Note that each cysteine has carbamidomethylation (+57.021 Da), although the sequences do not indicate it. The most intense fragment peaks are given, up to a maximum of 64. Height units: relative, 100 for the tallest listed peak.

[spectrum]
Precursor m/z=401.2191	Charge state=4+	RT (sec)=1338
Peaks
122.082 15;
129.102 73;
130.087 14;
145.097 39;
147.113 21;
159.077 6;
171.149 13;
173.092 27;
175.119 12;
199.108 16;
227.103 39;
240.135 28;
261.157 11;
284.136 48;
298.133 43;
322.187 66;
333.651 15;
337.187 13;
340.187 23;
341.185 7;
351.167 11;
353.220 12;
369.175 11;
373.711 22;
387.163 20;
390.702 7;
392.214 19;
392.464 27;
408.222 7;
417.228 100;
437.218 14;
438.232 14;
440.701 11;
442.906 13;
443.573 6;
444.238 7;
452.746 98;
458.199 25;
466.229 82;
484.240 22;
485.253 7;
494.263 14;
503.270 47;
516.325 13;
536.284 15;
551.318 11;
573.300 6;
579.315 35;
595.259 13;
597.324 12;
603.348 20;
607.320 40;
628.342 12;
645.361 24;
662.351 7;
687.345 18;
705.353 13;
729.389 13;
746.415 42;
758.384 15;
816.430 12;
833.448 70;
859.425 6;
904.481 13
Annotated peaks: [(147.113, "y1 +K"), (261.157, "y2 +N"), (516.325, "y4 +RV"), (645.361, "y5 +E"), (746.415, "y6 +T"), (373.711, "y6^2"), (833.448, "y7 +S"), (417.228, "y7^2"), (904.481, "y8 +A"), (452.746, "y8^2"), (503.270, "y9^2 +T"), (484.240, "b4"), (597.324, "b5 +L"), (129.102, "y1-H2O"), (130.087, "y1-NH3"), (628.342, "y5-NH3"), (729.389, "y6-NH3"), (408.222, "y7-H2O^2"), (494.263, "y9-H2O^2"), (240.135, "b2-H2O"), (337.187, "b3-H2O"), (466.229, "b4-H2O"), (579.315, "b5-H2O"), (662.351, "b12-H2O^2"), (145.097, "int(TA-CO)"), (159.077, "int(AS)"), (173.092, "int(TA)"), (199.108, "int(PE-CO)"), (227.103, "int(PE)"), (340.187, "int(PEL)")]
First choice: EKPELTASTERVNK (0.99)
Modified residues: none; Calculated monoisotopic mass: 1600.8420 Da; Error: +3.3 ppm; Cleavages seen: 9 of 13; Observed mass: 1600.847 Da; Residues the ladder does not order: E1-E4, R11-V12

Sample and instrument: Species sampled: Homo sapiens. Sample details: strain: U2OS; treatment: hydroxyurea; time: 24 h; extract: His10-SUMO-2 conjugate purification (denaturing). Peptides were generated by digestion with trypsin. For these spectra the fragmentation method was HCD.